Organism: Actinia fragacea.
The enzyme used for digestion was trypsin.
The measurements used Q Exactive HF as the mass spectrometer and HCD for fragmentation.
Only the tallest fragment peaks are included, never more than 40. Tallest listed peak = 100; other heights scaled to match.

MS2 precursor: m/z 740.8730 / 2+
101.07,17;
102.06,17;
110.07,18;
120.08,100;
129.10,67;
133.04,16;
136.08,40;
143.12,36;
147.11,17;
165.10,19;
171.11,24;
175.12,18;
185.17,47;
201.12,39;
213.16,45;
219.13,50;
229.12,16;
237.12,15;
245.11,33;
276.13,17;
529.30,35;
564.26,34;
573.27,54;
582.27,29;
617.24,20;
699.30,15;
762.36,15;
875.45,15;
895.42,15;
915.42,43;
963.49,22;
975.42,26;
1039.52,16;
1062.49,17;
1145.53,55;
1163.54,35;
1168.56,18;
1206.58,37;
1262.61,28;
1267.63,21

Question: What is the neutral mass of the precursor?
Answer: The value is 1479.731 Da, the product of (m/z − 1.00728) and 2.

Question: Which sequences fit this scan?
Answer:
1. GLTKEPC(cam)EFTVVT - almost certain

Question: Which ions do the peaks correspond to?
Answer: 219.13 y2, 171.11 b2, 529.30 b5, 915.42 b8, 1062.49 b9, 1163.54 b10, 582.27 b10²⁺, 1262.61 b11, 102.06 y1-H2O, 201.12 y2-H2O, 1145.53 b10-H2O, 573.27 b10-H2O²⁺, 143.12 a2, 120.08 imm. F, 133.04 imm. C(cam)

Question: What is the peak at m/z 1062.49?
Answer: The peak at m/z 1062.49 comes from b9, that is, the first 9 residues (GLTKEPCEF), charge 1+.

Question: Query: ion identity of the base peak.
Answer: The identity of the m/z 120.08 peak is imm. F: the immonium ion of phenylalanine.